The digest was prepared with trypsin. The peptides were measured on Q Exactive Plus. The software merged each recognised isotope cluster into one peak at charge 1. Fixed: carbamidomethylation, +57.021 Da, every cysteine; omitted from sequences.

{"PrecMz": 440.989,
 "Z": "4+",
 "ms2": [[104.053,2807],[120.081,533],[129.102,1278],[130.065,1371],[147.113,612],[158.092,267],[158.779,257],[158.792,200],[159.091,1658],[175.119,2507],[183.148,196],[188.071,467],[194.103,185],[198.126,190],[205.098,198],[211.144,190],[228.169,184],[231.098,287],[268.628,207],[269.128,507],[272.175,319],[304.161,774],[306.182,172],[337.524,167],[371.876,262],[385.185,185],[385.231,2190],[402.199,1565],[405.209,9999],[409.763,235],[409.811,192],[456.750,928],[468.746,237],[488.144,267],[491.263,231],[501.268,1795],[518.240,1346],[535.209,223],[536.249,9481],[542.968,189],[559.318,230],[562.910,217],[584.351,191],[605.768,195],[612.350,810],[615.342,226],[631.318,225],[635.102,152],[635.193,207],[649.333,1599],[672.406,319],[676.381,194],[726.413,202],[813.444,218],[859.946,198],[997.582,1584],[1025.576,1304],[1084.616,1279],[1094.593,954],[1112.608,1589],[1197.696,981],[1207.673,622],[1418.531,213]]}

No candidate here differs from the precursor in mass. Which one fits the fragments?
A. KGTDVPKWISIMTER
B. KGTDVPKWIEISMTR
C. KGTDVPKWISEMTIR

Answer: A
Matched b and y ion counts: 12 for A, 7 for B and 8 for C.

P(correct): 99%
Ions assigned:
- y3, 405.209
- y4, 536.249
- imm(M), 104.053
- y1, 175.119
- b5, 501.268
- imm(W), 159.091
- y5, 649.333
- b10, 1112.608
- a9, 997.582
- b4, 402.199
- y4-H2O, 518.240
- b9, 1025.576
- a10, 1084.616
- b10-H2O, 1094.593
- b8++, 456.750
- internal-PKWIS, 612.350
- y2, 304.161
- b11-H2O, 1207.673
- internal-TE, 231.098
- y1-NH3, 158.092
- y5-H2O, 631.318
- y4++, 268.628
- b7, 726.413
- y3-H2O++, 194.103